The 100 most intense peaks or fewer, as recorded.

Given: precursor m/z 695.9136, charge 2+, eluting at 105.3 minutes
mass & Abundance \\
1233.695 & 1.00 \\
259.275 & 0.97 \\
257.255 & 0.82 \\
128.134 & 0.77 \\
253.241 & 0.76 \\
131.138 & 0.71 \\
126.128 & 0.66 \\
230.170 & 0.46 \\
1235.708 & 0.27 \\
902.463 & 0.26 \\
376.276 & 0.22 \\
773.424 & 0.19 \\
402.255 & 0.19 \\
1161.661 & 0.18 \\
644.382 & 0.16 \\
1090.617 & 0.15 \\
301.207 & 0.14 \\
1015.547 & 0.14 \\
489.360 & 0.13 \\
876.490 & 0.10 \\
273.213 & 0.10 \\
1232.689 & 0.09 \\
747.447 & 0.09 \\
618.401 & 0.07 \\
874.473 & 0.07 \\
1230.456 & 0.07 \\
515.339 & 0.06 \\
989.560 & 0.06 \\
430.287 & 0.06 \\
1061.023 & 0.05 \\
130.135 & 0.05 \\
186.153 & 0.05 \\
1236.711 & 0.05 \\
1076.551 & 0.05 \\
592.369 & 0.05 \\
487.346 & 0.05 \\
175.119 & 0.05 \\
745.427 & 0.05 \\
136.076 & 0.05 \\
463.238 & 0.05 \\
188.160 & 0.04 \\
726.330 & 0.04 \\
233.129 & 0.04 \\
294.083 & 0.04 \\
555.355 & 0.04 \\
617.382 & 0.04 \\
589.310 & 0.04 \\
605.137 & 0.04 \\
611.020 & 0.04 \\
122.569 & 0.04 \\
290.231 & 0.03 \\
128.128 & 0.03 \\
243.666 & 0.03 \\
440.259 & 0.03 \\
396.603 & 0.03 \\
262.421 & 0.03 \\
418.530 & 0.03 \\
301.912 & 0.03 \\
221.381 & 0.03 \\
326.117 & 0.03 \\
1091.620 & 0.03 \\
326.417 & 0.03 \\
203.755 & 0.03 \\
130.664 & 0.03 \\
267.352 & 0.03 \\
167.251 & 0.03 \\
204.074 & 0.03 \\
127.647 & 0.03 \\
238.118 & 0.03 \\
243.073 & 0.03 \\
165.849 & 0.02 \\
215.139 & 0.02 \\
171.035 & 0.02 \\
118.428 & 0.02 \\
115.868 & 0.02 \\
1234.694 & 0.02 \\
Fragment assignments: 376.276 [y1+ +K(tmt)], 489.360 [y2+ +I], 618.401 [y3+ +E], 747.447 [y4+ +E], 876.490 [y5+ +E], 1090.617 [y7+ +TL], 301.207 [b1+ +(tmt)-A], 402.255 [b2+ +T], 515.339 [b3+ +L], 644.382 [b4+ +E], 773.424 [b5+ +E], 902.463 [b6+ +E], 1015.547 [b7+ +I], 273.213 [a1+], 487.346 [a3+], 745.427 [a5+], 874.473 [a6+], 230.170 [whole tag], 126.128 [tag reporter], 128.128 [tag reporter], 128.134 [tag reporter], 130.135 [tag reporter], 131.138 [tag reporter], 1091.620 [y7+ M+1]
Peptide candidates:
* (tmt)-ATLEEEIK(tmt) 0.99
Mods: a TMT 6/10/11-plex tag on the N-terminus and a TMT 6/10/11-plex tag on K8
Formula: C56[13C]8H109N11[15N]2O20
Theoretical neutral mass: 1389.8121 Da
Mass error: +0.4 ppm
Matched intensity: 46%
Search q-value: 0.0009
Protein's organism: Mytilus galloprovincialis
Measured neutral mass: 1389.813 Da
Order not shown by the fragments: none

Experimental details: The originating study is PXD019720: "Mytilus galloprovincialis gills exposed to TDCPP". organism=Mytilus galloprovincialis. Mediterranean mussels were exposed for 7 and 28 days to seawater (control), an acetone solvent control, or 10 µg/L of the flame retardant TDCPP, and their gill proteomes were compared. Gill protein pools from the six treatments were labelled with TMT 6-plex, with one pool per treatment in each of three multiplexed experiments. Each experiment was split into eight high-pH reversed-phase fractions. Recorded for this sample: run type: fraction series; material: gills; mixed conditions: control, solvent control (acetone) and TDCPP 10 µg/L at 7 and 28 days; extract: high pH reversed-phase peptide fraction; fraction: fraction 1. Digestion protease: trypsin. Data were collected on LTQ Orbitrap Elite.